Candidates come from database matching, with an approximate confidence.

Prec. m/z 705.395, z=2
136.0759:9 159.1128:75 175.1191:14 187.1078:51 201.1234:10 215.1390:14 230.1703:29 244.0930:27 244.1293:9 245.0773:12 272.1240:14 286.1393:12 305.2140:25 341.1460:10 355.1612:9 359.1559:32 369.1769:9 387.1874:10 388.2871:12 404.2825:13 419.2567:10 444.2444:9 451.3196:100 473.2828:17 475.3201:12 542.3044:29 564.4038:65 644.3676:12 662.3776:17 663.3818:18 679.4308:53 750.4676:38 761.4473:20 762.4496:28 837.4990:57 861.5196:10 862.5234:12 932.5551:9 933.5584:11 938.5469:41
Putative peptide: SVGDLTSADLK(tmtpro), 0.99
Chemical formula: C54[13C]7H105N13[15N]2O22 | Matched intensity: 64% | Cleavages seen: 9 of 10 | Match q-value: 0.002 | Organism: Arabidopsis thaliana | Measured neutral mass: 1408.775 Da
Assigned peaks: 159.1128 is a2, 187.1078 is b2, 215.1390 is int LT, 244.1293 is b3, 272.1240 is int VGD, 286.1393 is int GDL, 305.2140 is cleaved tag, 341.1460 is b4-18, 359.1559 is b4, 387.1874 is int GDLT, 419.2567 is y5^2, 451.3196 is y1, 564.4038 is y2, 679.4308 is y3, 750.4676 is y4, 837.4990 is y5, 938.5469 is y6

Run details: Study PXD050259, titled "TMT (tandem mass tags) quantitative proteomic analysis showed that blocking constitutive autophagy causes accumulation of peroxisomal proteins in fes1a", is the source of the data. The sample originates from Arabidopsis thaliana. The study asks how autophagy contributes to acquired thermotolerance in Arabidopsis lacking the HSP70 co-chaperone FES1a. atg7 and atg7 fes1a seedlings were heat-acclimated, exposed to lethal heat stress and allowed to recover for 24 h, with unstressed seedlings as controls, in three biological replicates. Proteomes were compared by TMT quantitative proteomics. Sample details: material: seedlings; medium: MS solid medium. Digestion of the proteins employed trypsin. Which instrument and fragmentation? Q Exactive HF and HCD.